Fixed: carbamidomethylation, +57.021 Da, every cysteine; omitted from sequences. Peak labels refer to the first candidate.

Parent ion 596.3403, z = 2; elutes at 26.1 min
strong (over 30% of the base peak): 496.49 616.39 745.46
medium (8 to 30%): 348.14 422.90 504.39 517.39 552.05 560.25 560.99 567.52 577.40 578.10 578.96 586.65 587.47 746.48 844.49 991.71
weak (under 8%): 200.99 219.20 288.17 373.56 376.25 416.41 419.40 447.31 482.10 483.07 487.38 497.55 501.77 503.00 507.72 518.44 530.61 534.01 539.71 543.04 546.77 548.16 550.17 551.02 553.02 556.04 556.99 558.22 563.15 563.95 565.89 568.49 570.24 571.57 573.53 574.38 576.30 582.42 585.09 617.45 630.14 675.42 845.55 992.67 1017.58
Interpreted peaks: none
Leading candidate: not identified

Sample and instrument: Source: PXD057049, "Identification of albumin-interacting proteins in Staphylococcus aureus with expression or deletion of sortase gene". The sample under study is from Staphylococcus aureus. Sample conditions: genotype: srtA deletion; treatment: albumin bait; extract: albumin pull-down. Proteins were cut into peptides with trypsin. The instrument was LTQ Orbitrap Elite, and the fragmentation method was CID. Expect fragment mass errors of up to 0.5 m/z.